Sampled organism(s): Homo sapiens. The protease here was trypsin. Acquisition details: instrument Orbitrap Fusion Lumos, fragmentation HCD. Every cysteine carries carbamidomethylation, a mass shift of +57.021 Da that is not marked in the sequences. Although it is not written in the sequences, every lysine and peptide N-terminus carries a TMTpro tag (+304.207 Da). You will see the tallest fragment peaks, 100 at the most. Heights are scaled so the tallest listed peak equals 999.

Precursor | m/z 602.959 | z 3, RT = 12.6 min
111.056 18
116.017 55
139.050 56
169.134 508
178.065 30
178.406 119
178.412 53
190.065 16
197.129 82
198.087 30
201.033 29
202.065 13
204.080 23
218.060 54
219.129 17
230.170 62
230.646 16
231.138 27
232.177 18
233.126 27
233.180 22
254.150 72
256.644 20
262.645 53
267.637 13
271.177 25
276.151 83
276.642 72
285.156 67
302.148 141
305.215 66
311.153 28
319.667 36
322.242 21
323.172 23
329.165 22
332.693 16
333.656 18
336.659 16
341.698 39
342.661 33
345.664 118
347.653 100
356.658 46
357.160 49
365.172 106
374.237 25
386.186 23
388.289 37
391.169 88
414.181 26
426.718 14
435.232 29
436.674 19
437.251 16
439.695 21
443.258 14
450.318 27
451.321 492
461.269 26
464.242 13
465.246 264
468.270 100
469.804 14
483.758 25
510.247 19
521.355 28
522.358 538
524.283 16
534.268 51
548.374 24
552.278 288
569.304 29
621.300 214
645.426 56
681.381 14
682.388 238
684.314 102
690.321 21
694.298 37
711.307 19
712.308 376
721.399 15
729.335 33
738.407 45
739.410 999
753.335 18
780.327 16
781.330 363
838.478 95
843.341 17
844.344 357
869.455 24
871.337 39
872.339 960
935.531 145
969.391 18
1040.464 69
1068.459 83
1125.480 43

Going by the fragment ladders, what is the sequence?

The precursor m/z of 602.959 at charge 3+ translates to a neutral mass of 1805.855 Da.

y ions in order from the C-terminus, measured from water plus a proton (19.018):
y1 451.321: +432.303 = K(+304.21)
y2 522.358: +71.037 = A
y3 682.388: +160.030 = C(+57.02)
y4 739.410: +57.022 = G
y5 838.478: +99.068 = V
y6 935.531: +97.053 = P
Gap from the last y ion to MH+: 871.33 = a stretch of undetermined residues

With a proton (1.007) as the starting point, the b ladder from the N-terminus reads:
b1 465.246: +464.239 = C(+57.02) with the terminal +304.21
b2 552.278: +87.032 = S
b3 712.308: +160.030 = C(+57.02)
b4 872.339: +160.031 = C(+57.02)
b5 969.391: +97.052 = P
b6 1068.459: +99.068 = V
b7 1125.480: +57.021 = G
From the end of the b ladder to the whole peptide (MH+, less water): 663.37 = a stretch of undetermined residues

The assignment is CSCCPVGCAK, and calculation gives its mass as 1805.854 Da.

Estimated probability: 99%
Annotated peaks: 169.134 [internal-PV-CO]; 190.065 [internal-GC-CO]; 197.129 [internal-PV]; 218.060 [internal-GC]; 254.150 [internal-PVG]; 305.215 [cleaved tag]; 341.698 [y3(2+)]; 357.160 [internal-CPV]; 414.181 [internal-CPVG]; 437.251 [a1]; 451.321 [y1]; 465.246 [b1]; 468.270 [y6(2+)]; 522.358 [y2]; 524.283 [a2]; 534.268 [b2-H2O]; 552.278 [b2]; 682.388 [y3]; 684.314 [a3]; 694.298 [b3-H2O]; 712.308 [b3]; 721.399 [y4-H2O]; 739.410 [y4]; 838.478 [y5]; 844.344 [a4]; 872.339 [b4]; 935.531 [y6]; 969.391 [b5]; 1040.464 [a6]; 1068.459 [b6]; 1125.480 [b7]